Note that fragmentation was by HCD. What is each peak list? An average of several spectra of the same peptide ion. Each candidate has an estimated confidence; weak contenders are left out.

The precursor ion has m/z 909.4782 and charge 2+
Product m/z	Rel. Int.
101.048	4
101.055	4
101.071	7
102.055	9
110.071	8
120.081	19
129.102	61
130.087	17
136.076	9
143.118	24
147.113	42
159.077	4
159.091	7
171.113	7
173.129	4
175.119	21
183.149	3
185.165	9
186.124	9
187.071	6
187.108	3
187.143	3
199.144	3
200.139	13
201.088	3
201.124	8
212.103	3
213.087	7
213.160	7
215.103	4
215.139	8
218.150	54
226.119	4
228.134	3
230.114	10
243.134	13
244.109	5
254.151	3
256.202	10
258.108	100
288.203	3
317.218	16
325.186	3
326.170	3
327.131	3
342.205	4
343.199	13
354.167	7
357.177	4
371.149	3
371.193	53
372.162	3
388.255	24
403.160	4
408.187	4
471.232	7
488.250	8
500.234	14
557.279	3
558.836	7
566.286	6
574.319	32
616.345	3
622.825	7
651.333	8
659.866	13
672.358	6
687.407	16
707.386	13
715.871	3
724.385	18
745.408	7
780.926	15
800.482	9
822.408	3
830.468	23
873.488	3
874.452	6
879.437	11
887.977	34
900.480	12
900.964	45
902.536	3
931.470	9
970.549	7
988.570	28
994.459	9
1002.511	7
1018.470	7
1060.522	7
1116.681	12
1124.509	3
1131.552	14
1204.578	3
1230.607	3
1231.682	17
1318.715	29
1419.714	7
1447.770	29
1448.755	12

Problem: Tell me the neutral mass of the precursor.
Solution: 1816.942 Da, which is the difference m/z − 1.00728 multiplied by 2.

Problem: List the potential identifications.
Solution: (+43.01)-DVIESDKSTLLGEAVAK
Estimated confidence: confident, 99%

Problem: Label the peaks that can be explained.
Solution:
102.06,imm. E
129.10,y1-H2O
130.09,y1-NH3
143.12,internal LG-CO
147.11,y1
159.08,internal GE-CO
171.11,internal LG
185.17,internal VI-CO
187.07,internal GE
187.14,internal TL-CO
200.14,y2-H2O
201.09,internal EA
201.12,y2-NH3
213.16,internal VI
215.14,internal TL
218.15,y2
230.11,a2
243.13,internal IE
258.11,b2
317.22,y3
342.21,internal VIE
343.20,a3
357.18,internal GEAV
371.19,b3
388.26,y4
500.23,b4
558.84,y11 2+
566.29,b10 2+
574.32,y6
616.35,y12 2+
622.83,b11 2+
651.33,b12 2+
659.87,y13 2+
687.41,y7
724.39,y14 2+
780.93,y15 2+
800.48,y8
830.47,y16 2+
900.48,p-H2O 2+
900.96,p-NH3 2+
970.55,y10-H2O
988.57,y10
1018.47,b9
1116.68,y11
1131.55,b10
1231.68,y12
1318.72,y13
1447.77,y14
1448.76,y14 13C

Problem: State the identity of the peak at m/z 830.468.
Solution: m/z: 830.468 | Ion: y16 2+ | Description: the last 16 residues (VIESDKSTLLGEAVAK), charge 2+